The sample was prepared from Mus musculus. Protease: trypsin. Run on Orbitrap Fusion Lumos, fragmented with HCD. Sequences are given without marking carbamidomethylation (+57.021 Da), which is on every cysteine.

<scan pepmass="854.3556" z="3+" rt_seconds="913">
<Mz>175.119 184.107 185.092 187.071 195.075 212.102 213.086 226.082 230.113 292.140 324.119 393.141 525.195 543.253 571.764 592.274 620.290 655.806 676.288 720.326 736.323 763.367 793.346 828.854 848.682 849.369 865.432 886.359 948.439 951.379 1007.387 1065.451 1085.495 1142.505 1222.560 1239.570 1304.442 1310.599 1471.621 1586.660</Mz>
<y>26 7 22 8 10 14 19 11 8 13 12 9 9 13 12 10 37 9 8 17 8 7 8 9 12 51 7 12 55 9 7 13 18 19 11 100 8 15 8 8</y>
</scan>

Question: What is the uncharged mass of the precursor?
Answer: It is 2560.045 Da, since (m/z − 1.00728) × 3 gives that value.

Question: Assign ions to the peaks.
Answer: y1 175.119, y5 592.274, y6 720.326, y7 849.369, y8 948.439, y9 1085.495, y9(2+) 543.253, y10 1142.505, y10(2+) 571.764, y11 1239.570, y11(2+) 620.290, y12 1310.599, y12(2+) 655.806, y15(2+) 828.854, y16(2+) 886.359, b2 230.113, b2-H2O 212.102, b2-NH3 213.086, precursor-NH3(3+) 848.682, internal DA 187.071, internal PGH 292.140

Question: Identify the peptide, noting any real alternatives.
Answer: QTENSTEDADCAPGHVEQNTSDR
Certainty: 0.99

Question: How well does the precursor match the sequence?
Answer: Expected m/z 854.3529; deviation +3.2 ppm.

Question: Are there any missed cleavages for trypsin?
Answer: Zero.